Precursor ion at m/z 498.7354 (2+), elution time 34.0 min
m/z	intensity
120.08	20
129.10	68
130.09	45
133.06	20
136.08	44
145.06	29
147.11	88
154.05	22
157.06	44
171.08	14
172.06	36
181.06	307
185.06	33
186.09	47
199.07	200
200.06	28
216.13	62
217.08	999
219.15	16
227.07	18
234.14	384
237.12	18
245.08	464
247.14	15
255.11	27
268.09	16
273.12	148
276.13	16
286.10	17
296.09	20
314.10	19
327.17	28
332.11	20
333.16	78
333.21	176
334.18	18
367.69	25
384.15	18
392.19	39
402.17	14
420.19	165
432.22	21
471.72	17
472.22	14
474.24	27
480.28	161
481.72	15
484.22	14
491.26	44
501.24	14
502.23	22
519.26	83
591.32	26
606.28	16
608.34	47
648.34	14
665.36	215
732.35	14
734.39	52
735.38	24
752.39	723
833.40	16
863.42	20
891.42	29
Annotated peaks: 147.11 = y_1, 234.14 = y_2, 333.21 = y_3, 480.28 = y_4, 608.34 = y_5, 665.36 = y_6, 752.39 = y_7, 245.08 = b_2, 332.11 = b_3, 129.10 = y_1-18, 130.09 = y_1-17, 216.13 = y_2-18, 591.32 = y_5-17, 648.34 = y_6-17, 734.39 = y_7-18, 367.69 = y_7-18(2+), 863.42 = y_8-18, 227.07 = b_2-18, 314.10 = b_3-18, 217.08 = a_2, 145.06 = internal SG, 186.09 = internal GQ, 219.15 = internal FV-28, 247.14 = internal FV, 255.11 = internal SGQ-18, 273.12 = internal SGQ, 276.13 = internal QF, 333.16 = internal GQF, 334.18 = internal FVS, 420.19 = internal SGQF, 432.22 = internal GQFV, 120.08 = imm. F
Top hit: DESGQFVSK
Probability correct: 99%
Calculated mass: 995.4560 Da
Error: +0.3 ppm
Explained intensity: 77%
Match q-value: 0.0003
Species: Ramazzottius varieornatus
Observed mass: 995.456 Da

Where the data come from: The study's record names Ramazzottius varieornatus and Hypsibius exemplaris. Sample conditions: material: storage cells; treatment: starved 48 h. enzyme=trypsin. Acquired on Orbitrap Exploris 480 with HCD.